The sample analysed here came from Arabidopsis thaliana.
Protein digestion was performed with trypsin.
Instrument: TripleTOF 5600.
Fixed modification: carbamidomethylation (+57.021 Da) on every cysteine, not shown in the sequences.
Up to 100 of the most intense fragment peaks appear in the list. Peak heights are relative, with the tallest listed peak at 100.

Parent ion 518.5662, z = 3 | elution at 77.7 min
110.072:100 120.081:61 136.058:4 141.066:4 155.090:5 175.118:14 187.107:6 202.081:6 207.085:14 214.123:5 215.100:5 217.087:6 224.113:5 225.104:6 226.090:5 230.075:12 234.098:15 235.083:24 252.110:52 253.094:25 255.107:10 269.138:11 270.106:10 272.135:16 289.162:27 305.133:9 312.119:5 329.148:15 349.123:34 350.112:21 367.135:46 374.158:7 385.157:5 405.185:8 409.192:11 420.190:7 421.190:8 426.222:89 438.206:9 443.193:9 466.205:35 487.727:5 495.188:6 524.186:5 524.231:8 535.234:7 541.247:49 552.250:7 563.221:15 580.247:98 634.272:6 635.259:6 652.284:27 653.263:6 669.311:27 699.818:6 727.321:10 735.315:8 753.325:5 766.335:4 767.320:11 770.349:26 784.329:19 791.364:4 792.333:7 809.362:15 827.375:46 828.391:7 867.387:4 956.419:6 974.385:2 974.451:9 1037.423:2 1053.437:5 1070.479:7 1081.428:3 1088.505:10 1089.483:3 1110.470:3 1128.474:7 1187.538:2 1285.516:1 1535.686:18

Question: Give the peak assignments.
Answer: 175.118 [y1] | 289.162 [y2] | 426.222 [y3] | 541.247 [y4] | 669.311 [y5] | 770.349 [y6] | 827.375 [y7] | 974.451 [y8] | 487.727 [y8^2] | 1088.505 [y9] | 1187.538 [y10] | 252.110 [b2] | 367.135 [b3] | 466.205 [b4] | 580.247 [b5] | 727.321 [b6] | 784.329 [b7] | 443.193 [b8^2] | 1128.474 [b10] | 272.135 [y2-17] | 409.192 [y3-17] | 524.231 [y4-17] | 652.284 [y5-17] | 753.325 [y6-17] | 809.362 [y7-18] | 405.185 [y7-18^2] | 956.419 [y8-18] | 1070.479 [y9-18] | 699.818 [y12-18^2] | 234.098 [b2-18] | 235.083 [b2-17] | 349.123 [b3-18] | 350.112 [b3-17] | 563.221 [b5-17] | 766.335 [b7-18] | 767.320 [b7-17] | 867.387 [b8-18] | 1110.470 [b10-18] | 224.113 [a2] | 552.250 [a5] | 202.081 [internal ND-28] | 230.075 [internal ND] | 253.094 [internal DH] | 329.148 [internal NDV] | 420.190 [internal NFGT] | 110.072 [imm. H] | 120.081 [imm. F]

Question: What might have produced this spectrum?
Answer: HNDVNFGTQDHNR
Estimated confidence: firm

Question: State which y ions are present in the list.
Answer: y1, y2, y3, y4, y5, y6, y7, y8, y9 and y10.